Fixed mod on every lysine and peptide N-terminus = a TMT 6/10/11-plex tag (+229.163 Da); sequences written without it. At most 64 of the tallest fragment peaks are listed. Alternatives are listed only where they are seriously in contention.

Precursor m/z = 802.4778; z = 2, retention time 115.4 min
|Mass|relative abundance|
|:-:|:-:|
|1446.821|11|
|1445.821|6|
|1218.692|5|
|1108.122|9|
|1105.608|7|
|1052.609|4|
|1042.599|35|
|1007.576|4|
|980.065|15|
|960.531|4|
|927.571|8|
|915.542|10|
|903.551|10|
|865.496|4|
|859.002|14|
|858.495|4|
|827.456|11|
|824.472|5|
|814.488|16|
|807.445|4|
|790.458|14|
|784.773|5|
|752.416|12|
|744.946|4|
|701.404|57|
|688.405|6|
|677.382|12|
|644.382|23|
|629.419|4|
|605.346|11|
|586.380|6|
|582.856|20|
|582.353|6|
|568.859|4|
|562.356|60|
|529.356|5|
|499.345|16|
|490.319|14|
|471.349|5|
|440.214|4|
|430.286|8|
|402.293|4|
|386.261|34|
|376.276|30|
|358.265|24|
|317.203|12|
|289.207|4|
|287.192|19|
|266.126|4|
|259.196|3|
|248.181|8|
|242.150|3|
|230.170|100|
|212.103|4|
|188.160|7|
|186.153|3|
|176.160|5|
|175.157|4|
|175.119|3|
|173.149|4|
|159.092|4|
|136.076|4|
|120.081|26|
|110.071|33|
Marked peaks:
Imm-W 159.092
whole tag 230.170
a1+ 259.196
b1+ 287.192
a2+ 358.265
y1+ 376.276
b2+ 386.261
a3+ 471.349
b3+ 499.345
y2+ 562.356
b4+ 586.380
y3+ 677.382
b5+ 701.404
b6+ 814.488
y5+ 903.551
b7+ 927.571
b8+ 1042.599
y7+ 1105.608
y8+ 1218.692
Best match: GVISDILDWK - 99%
Chemical formula: C69[13C]8H124N14[15N]2O20
Theoretical neutral mass: 1602.9387 Da
Precursor mass error: +1.5 ppm
Backbone bonds with an ion: 9 of 9
Protein match: Acetyl-CoA carboxylase 1 (ACACA, Q13085)
Location: 2200-2209
Species: Homo sapiens

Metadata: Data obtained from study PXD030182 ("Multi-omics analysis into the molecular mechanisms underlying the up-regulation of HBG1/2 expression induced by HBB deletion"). Derived from Homo sapiens. Conditions of this sample: strain: HUDEP2; material: cells; mixed conditions: wild type and HBB knockout. Protein digestion was performed with trypsin. The measurements used LTQ Orbitrap as the mass spectrometer and HCD for fragmentation.